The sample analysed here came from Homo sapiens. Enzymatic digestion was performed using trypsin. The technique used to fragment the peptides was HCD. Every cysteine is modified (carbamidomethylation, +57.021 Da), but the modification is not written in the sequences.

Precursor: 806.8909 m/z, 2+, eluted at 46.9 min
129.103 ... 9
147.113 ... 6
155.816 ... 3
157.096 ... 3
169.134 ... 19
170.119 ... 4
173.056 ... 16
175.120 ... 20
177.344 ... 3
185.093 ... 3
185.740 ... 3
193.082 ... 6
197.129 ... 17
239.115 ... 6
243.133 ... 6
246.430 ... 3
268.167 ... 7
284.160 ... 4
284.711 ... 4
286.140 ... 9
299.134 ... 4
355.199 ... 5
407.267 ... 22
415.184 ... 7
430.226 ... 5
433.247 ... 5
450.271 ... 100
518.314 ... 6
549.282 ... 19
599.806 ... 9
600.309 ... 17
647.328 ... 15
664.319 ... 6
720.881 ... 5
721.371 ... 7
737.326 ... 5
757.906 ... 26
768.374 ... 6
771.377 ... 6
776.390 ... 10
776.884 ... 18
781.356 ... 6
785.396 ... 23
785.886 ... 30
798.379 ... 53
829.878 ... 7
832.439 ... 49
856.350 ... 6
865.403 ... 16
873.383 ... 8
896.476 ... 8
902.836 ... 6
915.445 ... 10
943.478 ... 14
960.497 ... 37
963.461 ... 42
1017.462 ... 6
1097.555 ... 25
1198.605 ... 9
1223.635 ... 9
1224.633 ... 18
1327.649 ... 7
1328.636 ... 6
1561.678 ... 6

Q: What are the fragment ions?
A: 798.379 parent-NH3^2, 832.439 y7, 960.497 y8, 1097.555 y9, 175.120 y1, 549.282 y9^2, 173.056 b1, 943.478 y8-NH3, 286.140 b2, 599.806 y10^2, 1198.605 y10, 1327.649 y11, 415.184 b3, 518.314 y4, 781.356 b6

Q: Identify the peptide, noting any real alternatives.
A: (carb)-EIETHQGQEMLVR
Reliability: 0.99

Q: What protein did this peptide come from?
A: Serine protease FAM111A (FAM111A, Q96PZ2), residues 117 to 129.